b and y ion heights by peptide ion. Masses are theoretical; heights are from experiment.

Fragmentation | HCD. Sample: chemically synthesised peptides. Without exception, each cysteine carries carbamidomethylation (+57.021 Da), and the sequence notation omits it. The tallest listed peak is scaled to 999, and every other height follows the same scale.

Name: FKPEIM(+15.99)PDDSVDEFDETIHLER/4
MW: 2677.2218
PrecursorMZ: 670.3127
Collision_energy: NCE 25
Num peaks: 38
175.119 49 y1
276.171 290 b2
277.656 14 y4(2+)
304.162 75 y2
381.696 231 b6(2+)
384.722 17 y6(2+)
417.246 74 y3
449.243 54 y7(2+)
487.736 28 b8(2+)
506.757 65 y8(2+)
545.250 62 b9(2+)
554.305 219 y4
580.291 306 y9(2+)
588.766 99 b10(2+)
615.350 174 b5
638.300 20 b11(2+)
639.622 652 y16(3+)
644.812 204 y10(2+)
667.389 67 y5
688.634 88 y17(3+)
695.813 25 b12(2+)
702.326 999 y11(2+)
751.860 204 y12(2+)
762.385 324 b6
768.436 65 y6
795.376 202 y13(2+)
801.693 411 y20(3+)
844.392 61 y21(3+)
852.889 309 y14(2+)
897.479 72 y7
910.403 100 y15(2+)
958.929 961 y16(2+)
1012.506 96 y8
1089.492 59 b9
1159.574 74 y9
1176.524 75 b10
1288.617 28 y10
1403.644 21 y11

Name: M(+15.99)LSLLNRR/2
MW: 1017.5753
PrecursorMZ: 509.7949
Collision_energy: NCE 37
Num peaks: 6
175.119 999 y1
261.127 217 b2
379.735 156 y6(2+)
436.277 268 y7(2+)
558.347 94 y4
758.463 186 y6

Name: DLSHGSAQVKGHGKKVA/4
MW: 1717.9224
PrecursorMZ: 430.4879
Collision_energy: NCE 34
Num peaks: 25
189.123 314 y2
229.118 361 b2
251.671 132 y5(2+)
317.218 205 y3
320.200 125 y6(2+)
348.711 278 y7(2+)
374.896 98 y11(3+)
412.759 560 y8(2+)
422.914 312 y13(3+)
445.313 88 y4
453.209 75 b4
462.293 488 y9(2+)
468.600 999 y14(3+)
497.611 846 y15(3+)
502.335 280 y5
526.322 97 y10(2+)
561.841 141 y11(2+)
597.263 168 b6
605.357 83 y12(2+)
633.867 728 y13(2+)
639.394 172 y6
668.300 197 b7
696.415 400 y7
796.358 98 b8
824.510 88 y8

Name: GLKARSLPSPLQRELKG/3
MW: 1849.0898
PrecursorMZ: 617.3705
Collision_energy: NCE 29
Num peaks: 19
171.113 240 b2
204.134 425 y2
317.218 267 y3
363.735 344 b7(2+)
412.261 310 b8(2+)
455.777 572 b9(2+)
470.782 999 y8(2+)
504.303 244 b10(2+)
562.825 214 y10(2+)
726.462 679 b7
730.421 423 y6
767.447 706 b14(2+)
776.452 491 y14(2+)
823.989 883 b15(2+)
840.499 408 y15(2+)
843.505 251 y7
910.547 385 b9
940.557 681 y8
1027.589 254 y9